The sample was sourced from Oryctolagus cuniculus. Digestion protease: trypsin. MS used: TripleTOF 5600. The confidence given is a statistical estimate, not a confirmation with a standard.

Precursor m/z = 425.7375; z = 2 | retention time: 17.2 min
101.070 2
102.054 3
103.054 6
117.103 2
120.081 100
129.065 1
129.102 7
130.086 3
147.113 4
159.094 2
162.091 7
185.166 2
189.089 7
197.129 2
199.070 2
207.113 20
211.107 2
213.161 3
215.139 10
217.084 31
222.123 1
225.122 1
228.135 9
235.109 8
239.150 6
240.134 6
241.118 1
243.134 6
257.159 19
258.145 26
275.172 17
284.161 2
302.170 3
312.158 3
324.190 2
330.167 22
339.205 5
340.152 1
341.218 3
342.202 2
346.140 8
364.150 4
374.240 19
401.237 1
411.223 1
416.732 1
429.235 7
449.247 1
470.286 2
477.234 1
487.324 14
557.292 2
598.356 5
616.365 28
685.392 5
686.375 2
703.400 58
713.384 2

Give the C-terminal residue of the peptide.
Lysine, symbol K.

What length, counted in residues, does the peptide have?
7 residues.

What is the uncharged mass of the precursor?
First m/z − 1.00728, then × 2: 849.460 Da.

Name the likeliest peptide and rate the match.
FSEIVQK - 99%

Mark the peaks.
m/z 101.070: Imm-Q
m/z 102.054: Imm-E
m/z 120.081: Imm-F
m/z 129.102: y1-H2O
m/z 130.086: y1-NH3
m/z 147.113: y1
m/z 185.166: internal-IV-CO
m/z 189.089: internal-SE-CO
m/z 199.070: internal-SE-H2O
m/z 207.113: a2
m/z 213.161: internal-IV
m/z 215.139: internal-EI-CO
m/z 217.084: internal-SE
m/z 225.122: internal-EI-H2O
m/z 228.135: internal-VQ
m/z 235.109: b2
m/z 243.134: internal-EI
m/z 257.159: y2-H2O
m/z 258.145: y2-NH3
m/z 275.172: y2
m/z 312.158: internal-SEI-H2O
m/z 324.190: internal-EIV-H2O
m/z 330.167: internal-SEI
m/z 341.218: internal-IVQ
m/z 342.202: internal-EIV
m/z 346.140: b3-H2O
m/z 364.150: b3
m/z 374.240: y3
m/z 416.732: prec-H2O(2+)
m/z 429.235: internal-SEIV
m/z 477.234: b4
m/z 487.324: y4
m/z 598.356: y5-H2O
m/z 616.365: y5
m/z 685.392: y6-H2O
m/z 686.375: y6-NH3
m/z 703.400: y6

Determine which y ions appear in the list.
y1, y2, y3, y4, y5 and y6.

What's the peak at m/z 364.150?
The ion observed at m/z 364.150 is b3. It represents the first 3 residues (FSE), charge 1+.

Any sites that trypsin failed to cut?
Zero.

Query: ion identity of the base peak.
At m/z 120.081 the ion is Imm-F, which denotes the immonium ion of phenylalanine.